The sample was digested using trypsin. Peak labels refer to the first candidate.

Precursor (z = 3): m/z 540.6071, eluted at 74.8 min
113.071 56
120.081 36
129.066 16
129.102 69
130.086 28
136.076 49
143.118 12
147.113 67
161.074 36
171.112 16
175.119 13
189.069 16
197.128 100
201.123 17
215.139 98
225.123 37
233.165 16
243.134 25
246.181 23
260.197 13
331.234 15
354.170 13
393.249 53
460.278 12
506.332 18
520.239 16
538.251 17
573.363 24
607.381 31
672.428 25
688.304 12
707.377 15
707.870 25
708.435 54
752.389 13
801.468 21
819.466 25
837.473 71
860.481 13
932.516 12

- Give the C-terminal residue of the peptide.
  K, that is, lysine.

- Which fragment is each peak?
  y1+ 147.113, y2+ 260.197, y3+ 331.234, y4+ 460.278, y5+ 573.363, y6+ 672.428, y7+ 801.468, y8+ 932.516, b2+ 189.069, b6+ 688.304, y1-H2O+ 129.102, y1-NH3+ 130.086, y12-H2O++ 707.377, y12-NH3++ 707.870, a2+ 161.074

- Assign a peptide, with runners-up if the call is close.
  GMQDKQMEVLEAIK (firm)

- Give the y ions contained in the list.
  y1, y2, y3, y4, y5, y6, y7 and y8.

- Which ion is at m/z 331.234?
  You are looking at y3+ at m/z 331.234, which corresponds to the last 3 residues (AIK), charge 1+.

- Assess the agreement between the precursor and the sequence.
  Calculation gives m/z 540.6092, hence an error of -3.9 ppm.